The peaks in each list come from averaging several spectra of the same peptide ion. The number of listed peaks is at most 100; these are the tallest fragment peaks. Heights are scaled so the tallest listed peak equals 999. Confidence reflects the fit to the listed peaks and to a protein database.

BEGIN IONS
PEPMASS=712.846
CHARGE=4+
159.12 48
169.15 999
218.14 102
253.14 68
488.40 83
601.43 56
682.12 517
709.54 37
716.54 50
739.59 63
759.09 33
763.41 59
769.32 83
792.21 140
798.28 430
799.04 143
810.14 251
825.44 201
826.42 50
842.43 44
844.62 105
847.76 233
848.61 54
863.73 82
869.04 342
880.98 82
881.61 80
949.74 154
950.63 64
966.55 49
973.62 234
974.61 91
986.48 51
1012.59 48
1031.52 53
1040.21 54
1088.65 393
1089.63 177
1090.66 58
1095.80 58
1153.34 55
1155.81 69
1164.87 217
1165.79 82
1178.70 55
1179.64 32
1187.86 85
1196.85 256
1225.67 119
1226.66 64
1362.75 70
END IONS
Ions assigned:
y4: 488.40
y5: 601.43
y11++: 682.12
y12++: 739.59
y19+++: 769.32
y20+++: 798.28
y21-H2O+++ or y21-NH3+++: 825.44
y7: 844.62
y22+++: 869.04
b15++: 880.98
y8: 973.62
y8 isotope: 974.61
y9: 1088.65
y9 isotope: 1089.63
y18++: 1095.80
y19++: 1153.34
y20-H2O++: 1187.86
y20++: 1196.85
y10: 1225.67
y10 isotope: 1226.66
y11: 1362.75
Call: LMIVSDLDHTM[+15.9949]VDHHDEENLSLLR, likely or LM[+15.9949]IVSDLDHTMVDHHDEENLSLLR, unlikely
These differ only in where the modification sits.
Source protein: Sucrose-phosphatase 1 (SPP1, Q9FQ11) | Protein positions: 10-33

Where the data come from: Sample species: Zea mays. Fragmentation was done with HCD. Fragments were measured at unit resolution, so match them within 0.5 m/z.